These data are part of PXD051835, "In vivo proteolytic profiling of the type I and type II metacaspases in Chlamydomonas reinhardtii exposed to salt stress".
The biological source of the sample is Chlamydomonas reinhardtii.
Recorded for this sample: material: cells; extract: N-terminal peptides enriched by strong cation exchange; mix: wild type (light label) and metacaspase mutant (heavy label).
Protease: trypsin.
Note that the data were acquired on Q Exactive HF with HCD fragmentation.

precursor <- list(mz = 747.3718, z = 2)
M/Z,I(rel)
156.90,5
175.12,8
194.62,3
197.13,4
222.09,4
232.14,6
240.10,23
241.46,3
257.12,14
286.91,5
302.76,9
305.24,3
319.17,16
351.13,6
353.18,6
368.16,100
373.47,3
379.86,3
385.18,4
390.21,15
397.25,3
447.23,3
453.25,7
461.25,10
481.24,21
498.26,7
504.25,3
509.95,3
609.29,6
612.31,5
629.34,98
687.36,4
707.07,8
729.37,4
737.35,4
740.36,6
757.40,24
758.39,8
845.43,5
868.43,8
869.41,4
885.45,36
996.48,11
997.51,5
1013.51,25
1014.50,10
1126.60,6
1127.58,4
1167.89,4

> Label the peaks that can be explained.
175.12 y1, 222.09 b2-H2O, 232.14 y2, 240.10 b2, 257.12 int(QQ), 319.17 y3, 351.13 b3-NH3, 368.16 b3, 385.18 int(QQQ), 390.21 y4, 461.25 y5, 481.24 b4, 498.26 y10-H2O(2+), 609.29 b5, 612.31 y7-NH3, 629.34 y7, 737.35 b6, 740.36 y8-NH3, 757.40 y8, 868.43 y9-NH3, 885.45 y9, 996.48 y10-NH3, 1013.51 y10, 1126.60 y11

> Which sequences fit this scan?
1. (pyro)-QQQLQQQPAAASGR (confidence 99%)

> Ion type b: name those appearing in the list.
b2, b3, b4, b5 and b6.

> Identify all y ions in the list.
y1, y2, y3, y4, y5, y7, y8, y9, y10 and y11.

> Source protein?
Chromatin assembly factor 1 subunit A dimerization domain-containing protein (CHLRE_12g550152v5, A0A2K3D677), residues 1013 to 1026.